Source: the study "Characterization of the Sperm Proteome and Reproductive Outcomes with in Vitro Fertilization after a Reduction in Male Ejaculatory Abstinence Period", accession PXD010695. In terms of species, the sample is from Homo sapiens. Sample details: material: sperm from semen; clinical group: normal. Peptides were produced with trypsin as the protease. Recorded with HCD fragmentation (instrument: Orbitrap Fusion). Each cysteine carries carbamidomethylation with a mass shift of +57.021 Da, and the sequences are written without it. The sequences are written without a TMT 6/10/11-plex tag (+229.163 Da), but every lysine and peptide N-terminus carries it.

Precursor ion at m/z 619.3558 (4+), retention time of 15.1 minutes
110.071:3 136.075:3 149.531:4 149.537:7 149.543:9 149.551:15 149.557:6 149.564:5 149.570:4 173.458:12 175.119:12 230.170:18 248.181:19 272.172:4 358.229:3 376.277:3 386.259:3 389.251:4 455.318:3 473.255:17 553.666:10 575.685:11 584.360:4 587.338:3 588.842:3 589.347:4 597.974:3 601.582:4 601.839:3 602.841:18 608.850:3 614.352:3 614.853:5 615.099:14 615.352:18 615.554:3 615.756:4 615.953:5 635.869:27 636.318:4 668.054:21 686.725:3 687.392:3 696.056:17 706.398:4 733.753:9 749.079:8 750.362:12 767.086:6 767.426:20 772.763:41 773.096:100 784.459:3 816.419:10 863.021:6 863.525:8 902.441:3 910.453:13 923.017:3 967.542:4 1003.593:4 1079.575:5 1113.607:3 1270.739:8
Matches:
#1 QDYNPKPKPSNEITR	confident, 99%
Modified residues: only the fixed ones; Mass error: +1.8 ppm; Matched intensity: 46%; Backbone bonds with an ion: 10 of 14; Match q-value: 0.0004; Taxon: Homo sapiens; Measured neutral mass: 2473.394 Da
Ion assignments: 635.87 is y9(2+), 668.05 is y13(3+), 767.43 is b14(3+), 230.17 is cleaved tag, 615.35 is prec-17(4+) 13C, 602.84 is b6(2+), 473.26 is b2, 696.06 is b12(3+), 615.10 is prec-17(4+), 175.12 is y1, 750.36 is b4, 575.69 is y11(3+), 553.67 is b8(3+), 816.42 is y7, 733.75 is b13(3+), 1270.74 is y9, 863.53 is y11(2+) 13C, 863.02 is y11(2+), 614.85 is prec-18(4+), 706.40 is y14(3+), 389.25 is y3, 636.32 is b3, 136.08 is imm. Y, 358.23 is b1, 587.34 is y8(2+)